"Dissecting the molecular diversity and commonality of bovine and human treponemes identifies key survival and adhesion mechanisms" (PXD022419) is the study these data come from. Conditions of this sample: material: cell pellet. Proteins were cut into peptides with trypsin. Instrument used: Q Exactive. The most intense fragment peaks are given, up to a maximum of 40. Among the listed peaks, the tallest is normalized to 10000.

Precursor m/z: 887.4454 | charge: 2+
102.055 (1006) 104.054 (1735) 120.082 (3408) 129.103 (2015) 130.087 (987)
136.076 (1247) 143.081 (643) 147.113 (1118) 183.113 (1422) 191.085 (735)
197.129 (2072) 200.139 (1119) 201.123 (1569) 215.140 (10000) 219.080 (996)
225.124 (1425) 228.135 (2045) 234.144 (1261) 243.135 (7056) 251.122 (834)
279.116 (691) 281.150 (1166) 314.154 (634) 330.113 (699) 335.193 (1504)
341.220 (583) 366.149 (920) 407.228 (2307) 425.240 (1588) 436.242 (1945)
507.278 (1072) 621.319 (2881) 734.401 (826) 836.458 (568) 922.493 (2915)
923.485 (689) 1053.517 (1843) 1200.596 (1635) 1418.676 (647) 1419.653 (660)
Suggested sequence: ELISMFMSTINATTSK (prob. 0.99)
Modifications: none
Elemental formula: C76H128N18O26S2
Calculated monoisotopic mass: 1772.8689 Da
Precursor error: +4.2 ppm
Matched intensity: 84%
Bond coverage: 12 of 15
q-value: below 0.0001
From protein: Large ribosomal subunit protein uL10 (rplJ, A0A0B7GYU5)
Protein positions: 138-153
Measured neutral mass: 1772.876 Da
Order taken from the database: E1-L2, S4-M5, S8-T9
Fragment annotation: 102.055 = a1+; 104.054 = imm(M); 120.082 = imm(F); 129.103 = y1-H2O+; 130.087 = y1-NH3+; 147.113 = y1+; 183.113 = int IS-H2O; 191.085 = int SM-CO; 200.139 = int IN-CO; 201.123 = int IS; 215.140 = a2+; 219.080 = int SM; 225.124 = b2-H2O+; 228.135 = int IN; 234.144 = y2+; 243.135 = b2+; 251.122 = int MF-CO; 279.116 = int MF; 335.193 = y3+; 366.149 = int SMF; 425.240 = b4-H2O+; 436.242 = y4+; 507.278 = y5+; 621.319 = y6+; 734.401 = y7+; 922.493 = y9+; 1053.517 = y10+; 1200.596 = y11+; 1418.676 = y13+